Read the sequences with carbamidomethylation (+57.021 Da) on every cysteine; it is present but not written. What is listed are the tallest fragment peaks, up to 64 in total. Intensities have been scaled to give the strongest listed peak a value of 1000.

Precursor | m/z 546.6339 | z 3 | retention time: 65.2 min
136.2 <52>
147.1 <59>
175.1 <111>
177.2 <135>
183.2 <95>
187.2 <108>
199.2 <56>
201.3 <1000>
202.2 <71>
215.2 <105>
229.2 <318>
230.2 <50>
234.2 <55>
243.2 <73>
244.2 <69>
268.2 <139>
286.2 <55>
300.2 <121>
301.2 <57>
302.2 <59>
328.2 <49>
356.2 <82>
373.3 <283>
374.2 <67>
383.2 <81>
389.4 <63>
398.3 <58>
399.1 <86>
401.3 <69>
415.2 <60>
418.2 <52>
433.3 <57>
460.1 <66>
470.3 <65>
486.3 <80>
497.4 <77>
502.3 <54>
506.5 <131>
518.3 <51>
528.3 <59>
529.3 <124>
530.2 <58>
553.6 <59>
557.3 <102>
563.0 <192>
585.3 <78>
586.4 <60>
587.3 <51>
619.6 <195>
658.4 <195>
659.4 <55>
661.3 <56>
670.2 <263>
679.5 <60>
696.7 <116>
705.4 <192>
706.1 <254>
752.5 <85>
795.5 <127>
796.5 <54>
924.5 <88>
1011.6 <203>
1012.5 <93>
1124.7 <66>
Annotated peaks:
m/z 175.1: y1 +R
m/z 373.3: y3 +PT
m/z 187.2: y3²⁺
m/z 486.3: y4 +I
m/z 557.3: y5 +A
m/z 658.4: y6 +T
m/z 795.5: y7 +H
m/z 398.3: y7²⁺
m/z 924.5: y8 +E
m/z 1011.6: y9 +S
m/z 506.5: y9²⁺
m/z 1124.7: y10 +L
m/z 563.0: y10²⁺
m/z 619.6: y11²⁺ +L
m/z 670.2: y12²⁺ +T
m/z 705.4: y13²⁺ +A
m/z 229.2: b2 +DL
m/z 300.2: b3 +A
m/z 401.3: b4 +T
m/z 356.2: y3-NH3
m/z 696.7: y13-H2O²⁺
m/z 383.2: b4-H2O
m/z 201.3: a2 or b4²⁺
m/z 374.2: y3+i
m/z 659.4: y6+i
m/z 796.5: y7+i
m/z 1012.5: y9+i
Top candidate: DLATLLSEHTAIPTR (near certain)
Modified residues: none
Formula: C71H120N20O24
Error: +0.9 ppm
Bonds covered: 12 of 14
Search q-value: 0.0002
Observed mass: 1636.880 Da
Residues whose order the peaks leave open: D1-L2, P13-T14

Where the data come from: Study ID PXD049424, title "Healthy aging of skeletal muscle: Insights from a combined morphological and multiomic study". Organism(s): Homo sapiens. Sample conditions: material: skeletal muscle biopsy; clinical group: healthy (no neuromuscular disorder); extract: whole tissue protein lysate, tryptic digest. The peptides result from digestion with trypsin. Precursors were fragmented using HCD; instrument: Orbitrap Fusion Lumos. MS2 resolution: low (0.5 m/z tolerance).